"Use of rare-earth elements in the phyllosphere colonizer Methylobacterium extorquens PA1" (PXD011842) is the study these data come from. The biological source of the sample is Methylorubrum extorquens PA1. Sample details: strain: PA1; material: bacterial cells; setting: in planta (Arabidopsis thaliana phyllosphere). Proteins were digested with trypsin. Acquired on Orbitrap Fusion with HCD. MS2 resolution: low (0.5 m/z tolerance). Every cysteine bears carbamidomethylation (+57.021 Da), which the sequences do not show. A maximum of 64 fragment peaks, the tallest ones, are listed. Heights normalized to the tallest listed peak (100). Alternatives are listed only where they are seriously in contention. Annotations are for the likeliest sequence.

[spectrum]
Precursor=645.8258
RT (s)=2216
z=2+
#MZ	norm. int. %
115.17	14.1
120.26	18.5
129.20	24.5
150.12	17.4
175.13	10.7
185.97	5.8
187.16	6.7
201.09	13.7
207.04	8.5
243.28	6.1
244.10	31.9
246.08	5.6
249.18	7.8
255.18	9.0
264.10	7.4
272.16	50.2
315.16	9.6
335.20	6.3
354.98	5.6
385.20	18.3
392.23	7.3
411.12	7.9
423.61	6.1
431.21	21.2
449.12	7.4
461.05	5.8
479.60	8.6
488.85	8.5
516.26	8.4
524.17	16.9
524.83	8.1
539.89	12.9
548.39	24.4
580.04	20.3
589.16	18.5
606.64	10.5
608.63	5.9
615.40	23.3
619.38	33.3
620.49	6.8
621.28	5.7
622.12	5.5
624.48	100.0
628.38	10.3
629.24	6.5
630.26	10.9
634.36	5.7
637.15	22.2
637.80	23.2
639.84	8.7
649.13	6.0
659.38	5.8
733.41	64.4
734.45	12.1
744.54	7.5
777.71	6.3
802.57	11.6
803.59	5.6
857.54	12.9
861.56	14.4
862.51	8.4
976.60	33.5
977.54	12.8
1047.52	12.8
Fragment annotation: y1 = 175.13, y2 = 272.16, y3 = 385.20, y4 = 548.39, y5 = 619.38, y6 = 733.41, y7 = 861.56, y7²⁺ = 431.21, y8 = 976.60, y8²⁺ = 488.85, y9 = 1047.52, y10²⁺ = 589.16, b1 = 115.17, b2 = 244.10, b3 = 315.16, y2-NH3 = 255.18, prec-H2O²⁺ = 637.15, y5+i = 620.49, y6+i = 734.45, y7+i = 862.51, y8+i = 977.54
Candidate: (carb)-AEADKNAYIPR
Match confidence: good
Competing matches: n/a
Modifications: carbamylation on the N-terminus
Elemental formula: C55H87N17O19
Calculated mass: 1289.6364 Da
Bond coverage: 10 of 10
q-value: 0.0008
From protein: Large ribosomal subunit protein uL5 (rplE, A0A1S1P4W9)
Species: Methylorubrum extorquens